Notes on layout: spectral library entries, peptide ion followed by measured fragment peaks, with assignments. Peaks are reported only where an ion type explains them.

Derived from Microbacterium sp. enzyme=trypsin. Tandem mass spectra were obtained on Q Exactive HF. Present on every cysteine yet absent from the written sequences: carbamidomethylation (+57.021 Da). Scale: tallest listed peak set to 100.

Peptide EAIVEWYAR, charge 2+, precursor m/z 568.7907
84.045 : 5 <imm(E-H2O)>
86.097 : 100 <imm(L/I)>
102.055 : 7 <a1>
136.076 : 6 <imm(Y)>
157.133 : 4 <int AI-CO>
158.092 : 2 <y1-NH3>
159.092 : 2 <imm(W)>
173.092 : 20 <a2>
175.119 : 17 <y1>
183.077 : 10 <b2-H2O>
185.129 : 2 <int AI>
185.165 : 12 <int IV-CO>
201.087 : 37 <b2>
201.123 : 4 <int VE-CO>
213.160 : 6 <int IV>
229.118 : 7 <int VE>
246.155 : 5 <y2>
296.160 : 8 <b3-H2O>
314.171 : 9 <b3>
392.194 : 2 <y3-NH3>
395.230 : 2 <b4-H2O>
409.220 : 11 <y3>
595.298 : 31 <y4>
706.332 : 5 <y5-H2O>
724.342 : 53 <y5>
823.409 : 49 <y6>
936.501 : 10 <y7>
Confidence in the match: firm, 99%

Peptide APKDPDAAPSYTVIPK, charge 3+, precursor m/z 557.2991
129.102 : 91 <y1-H2O>
130.087 : 36 <y1-NH3>
136.076 : 31 <imm(Y)>
147.113 : 52 <y1>
157.098 : 15 <int PS-CO>
169.097 : 11 <b2>
185.092 : 32 <int PS>
226.155 : 33 <y2-H2O>
240.134 : 12 <int AAP>
244.166 : 100 <y2>
412.218 : 31 <b4>
449.204 : 10 <int PSYT>
548.273 : 34 <int PSYTV>
624.299 : 31 <b6>
661.357 : 16 <int PSYTVI>
695.342 : 68 <b7>
720.436 : 9 <y6>
766.370 : 44 <b8>
807.467 : 16 <y7>
904.515 : 52 <y8>
Confidence in the match: firm, 99%